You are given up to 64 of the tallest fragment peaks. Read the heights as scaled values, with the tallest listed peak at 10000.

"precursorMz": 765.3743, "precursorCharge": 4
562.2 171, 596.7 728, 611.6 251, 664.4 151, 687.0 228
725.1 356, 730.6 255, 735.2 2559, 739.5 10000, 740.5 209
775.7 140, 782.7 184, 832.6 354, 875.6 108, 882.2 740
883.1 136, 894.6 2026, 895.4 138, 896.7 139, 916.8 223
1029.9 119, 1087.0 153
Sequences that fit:
1. C[Carbamidomethyl]IGEGQFGDVHQGIYM[Carbamidomethyl]SPENPALAVAIK, very low, 10%
2. [Carbamidomethyl]-C[Carbamidomethyl]IGEGQFGDVHQGIYMSPENPALAVAIK, very low, 5%
3. C[Carbamidomethyl]IGEGQFGDVH[Carbamidomethyl]QGIYMSPENPALAVAIK, very low, 5%
4. C[Carbamidomethyl]IGEGQFGD[Carbamidomethyl]VHQGIYMSPENPALAVAIK, very low, 5%
The peaks do not settle the modification site.
Fragment annotation under the best match: nothing assigned

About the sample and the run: Sample organism: Homo sapiens. Sample conditions: strain: MDA-MB-231; material: cells; extract: avidin pulldown of biotinylated proteins. Peptides were generated by digestion with trypsin. The measurements were made on LTQ Orbitrap Velos. Fragment tolerance: 0.5 m/z.